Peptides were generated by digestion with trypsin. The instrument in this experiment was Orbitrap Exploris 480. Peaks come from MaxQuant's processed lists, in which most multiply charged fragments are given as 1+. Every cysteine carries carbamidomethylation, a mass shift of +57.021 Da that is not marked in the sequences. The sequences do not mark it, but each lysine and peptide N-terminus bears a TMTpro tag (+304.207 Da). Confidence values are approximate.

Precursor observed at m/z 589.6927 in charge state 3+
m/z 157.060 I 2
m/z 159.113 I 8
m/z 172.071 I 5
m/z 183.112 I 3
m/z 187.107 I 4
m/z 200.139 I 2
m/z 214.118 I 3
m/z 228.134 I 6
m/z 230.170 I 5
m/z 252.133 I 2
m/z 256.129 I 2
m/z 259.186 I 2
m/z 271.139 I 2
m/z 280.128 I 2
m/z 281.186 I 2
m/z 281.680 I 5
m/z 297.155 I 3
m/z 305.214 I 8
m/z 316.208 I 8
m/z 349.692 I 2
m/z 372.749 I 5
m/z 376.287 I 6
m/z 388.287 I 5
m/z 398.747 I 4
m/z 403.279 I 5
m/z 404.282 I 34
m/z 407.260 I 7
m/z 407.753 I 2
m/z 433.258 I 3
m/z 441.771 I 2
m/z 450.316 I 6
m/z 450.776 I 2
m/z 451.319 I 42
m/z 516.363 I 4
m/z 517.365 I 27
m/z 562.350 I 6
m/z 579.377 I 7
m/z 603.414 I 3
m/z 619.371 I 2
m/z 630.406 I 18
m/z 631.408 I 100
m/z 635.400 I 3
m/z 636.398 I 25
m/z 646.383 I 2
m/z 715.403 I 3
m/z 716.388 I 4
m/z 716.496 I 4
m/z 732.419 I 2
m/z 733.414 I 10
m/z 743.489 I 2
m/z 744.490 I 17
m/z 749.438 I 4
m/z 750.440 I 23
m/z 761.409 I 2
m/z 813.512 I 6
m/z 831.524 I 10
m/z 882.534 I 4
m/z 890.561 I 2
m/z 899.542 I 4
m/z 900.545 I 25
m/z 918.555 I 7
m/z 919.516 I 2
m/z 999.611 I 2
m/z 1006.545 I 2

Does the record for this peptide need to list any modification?
No modifications to list.

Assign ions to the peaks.
159.113 int(SV-CO), 172.071 int(NG), 187.107 int(SV), 200.139 int(NI-CO), 214.118 int(VN), 228.134 int(NI), 271.139 int(VNG), 281.680 y2-NH3++, 305.214 intact tag, 451.319 y1, 517.365 b2, 562.350 y2-NH3, 579.377 y2, 603.414 a3, 619.371 y3-NH3, 631.408 b3, 636.398 y3, 716.496 a4, 733.414 y4-NH3, 744.490 b4, 750.440 y4, 813.512 b5-H2O, 831.524 b5, 890.561 a6, 900.545 b6-H2O, 918.555 b6, 919.516 y6-NH3, 999.611 b7-H2O, 1006.545 y7-NH3

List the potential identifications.
1) IVNISSVNGQK [probable]

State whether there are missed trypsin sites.
No, none.

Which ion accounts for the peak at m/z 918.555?
The peak at m/z 918.555 is assigned to b6, which represents the first 6 residues (IVNISS), charge 1+.